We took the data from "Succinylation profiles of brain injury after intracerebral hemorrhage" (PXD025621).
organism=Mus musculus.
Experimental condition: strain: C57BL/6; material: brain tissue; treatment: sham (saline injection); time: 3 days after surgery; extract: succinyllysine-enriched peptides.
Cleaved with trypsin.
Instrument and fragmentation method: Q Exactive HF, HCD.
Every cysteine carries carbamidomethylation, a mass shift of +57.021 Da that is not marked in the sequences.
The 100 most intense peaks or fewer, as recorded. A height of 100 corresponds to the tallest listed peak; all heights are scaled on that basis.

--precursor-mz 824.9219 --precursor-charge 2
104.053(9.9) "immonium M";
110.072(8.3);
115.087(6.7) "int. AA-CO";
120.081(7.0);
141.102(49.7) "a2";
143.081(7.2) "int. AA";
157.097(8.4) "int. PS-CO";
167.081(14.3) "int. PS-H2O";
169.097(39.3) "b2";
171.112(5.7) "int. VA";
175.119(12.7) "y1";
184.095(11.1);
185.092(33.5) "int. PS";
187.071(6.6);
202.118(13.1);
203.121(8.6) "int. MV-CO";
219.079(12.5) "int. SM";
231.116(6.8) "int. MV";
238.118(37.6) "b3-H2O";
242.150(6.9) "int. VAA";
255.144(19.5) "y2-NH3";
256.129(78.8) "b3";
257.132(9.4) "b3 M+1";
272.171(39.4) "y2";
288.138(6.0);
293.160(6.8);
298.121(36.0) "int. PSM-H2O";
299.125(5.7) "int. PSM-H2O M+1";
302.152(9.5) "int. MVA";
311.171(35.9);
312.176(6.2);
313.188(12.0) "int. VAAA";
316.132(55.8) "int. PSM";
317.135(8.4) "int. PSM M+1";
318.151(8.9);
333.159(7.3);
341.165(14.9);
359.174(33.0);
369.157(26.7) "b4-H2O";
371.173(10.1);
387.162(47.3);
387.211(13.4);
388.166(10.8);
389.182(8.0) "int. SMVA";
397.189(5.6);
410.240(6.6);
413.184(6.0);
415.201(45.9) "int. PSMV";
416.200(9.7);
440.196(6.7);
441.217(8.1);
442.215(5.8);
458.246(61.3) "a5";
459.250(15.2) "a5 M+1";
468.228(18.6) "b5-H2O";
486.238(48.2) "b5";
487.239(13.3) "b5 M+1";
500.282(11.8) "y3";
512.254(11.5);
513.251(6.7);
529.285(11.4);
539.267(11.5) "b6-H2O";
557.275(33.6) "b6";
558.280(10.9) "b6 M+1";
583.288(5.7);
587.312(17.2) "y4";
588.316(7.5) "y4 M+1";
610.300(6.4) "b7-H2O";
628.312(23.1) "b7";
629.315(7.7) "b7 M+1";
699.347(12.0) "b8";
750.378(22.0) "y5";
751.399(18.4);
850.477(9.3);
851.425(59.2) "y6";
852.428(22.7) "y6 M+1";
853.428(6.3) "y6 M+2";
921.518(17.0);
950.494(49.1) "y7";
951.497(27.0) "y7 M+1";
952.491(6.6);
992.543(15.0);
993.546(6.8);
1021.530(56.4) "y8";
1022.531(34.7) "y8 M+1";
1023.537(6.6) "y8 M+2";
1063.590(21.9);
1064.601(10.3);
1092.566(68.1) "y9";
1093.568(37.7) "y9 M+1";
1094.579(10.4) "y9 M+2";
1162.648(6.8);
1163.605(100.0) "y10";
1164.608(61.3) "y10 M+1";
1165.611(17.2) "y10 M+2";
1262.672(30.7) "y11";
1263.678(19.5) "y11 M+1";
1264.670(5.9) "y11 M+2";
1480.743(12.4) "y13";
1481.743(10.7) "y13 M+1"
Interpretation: APSMVAAAVTYSK(+100.02)PR (99%)
Modifications: succinylation on K13 | Theoretical neutral mass: 1647.8290 Da | Mass error: +0.1 ppm | Explained intensity: 78% | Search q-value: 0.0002 | Organism: Mus musculus | Observed mass: 1647.829 Da